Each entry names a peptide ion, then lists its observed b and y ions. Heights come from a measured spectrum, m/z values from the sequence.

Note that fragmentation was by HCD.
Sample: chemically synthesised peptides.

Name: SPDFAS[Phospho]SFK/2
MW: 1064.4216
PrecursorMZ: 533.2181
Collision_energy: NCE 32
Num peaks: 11
147.113 61 y1
185.092 100 b2
294.181 38 y2
300.119 98 b3
381.213 23 y3
447.187 10 b4
489.702 55 y8^2
548.212 8 y4
619.249 13 y5
766.317 37 y6
881.344 50 y7

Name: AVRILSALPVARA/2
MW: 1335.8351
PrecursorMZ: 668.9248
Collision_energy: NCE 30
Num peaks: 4
327.214 14 b3
624.401 29 b12^2
633.406 100 y12^2
824.535 29 b8

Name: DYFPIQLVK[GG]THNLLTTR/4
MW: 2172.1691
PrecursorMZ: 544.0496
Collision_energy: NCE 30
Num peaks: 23
175.119 5 y1
276.167 2 y2
279.098 43 b2
377.214 12 y3
426.166 9 b3
427.746 5 y7^2
478.270 7 y8^2
490.298 12 y4
523.219 6 b4
550.993 4 y13^3
583.344 100 y14^3
599.339 39 y9^2
603.382 7 y5
632.367 98 y15^3
648.873 53 y10^2
705.415 57 y11^2
717.425 13 y6
769.444 50 y12^2
825.986 25 y13^2
854.484 8 y7
874.513 7 y14^2
955.532 11 y8
1197.670 5 y9

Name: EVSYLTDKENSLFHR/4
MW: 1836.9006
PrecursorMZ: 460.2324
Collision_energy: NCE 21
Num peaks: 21
175.119 1 y1
229.118 3 b2
230.127 3 y3^2
286.669 2 y4^2
312.178 3 y2
330.185 2 y5^2
382.528 2 y9^3
387.206 2 y6^2
416.211 23 y10^3
451.728 4 y7^2
453.905 56 y11^3
459.246 16 y3
508.260 24 y12^3
515.775 3 y8^2
537.271 100 y13^3
570.293 2 y14^3
572.330 2 y4
573.289 7 y9^2
623.812 31 y10^2
680.354 43 y11^2
761.886 2 y12^2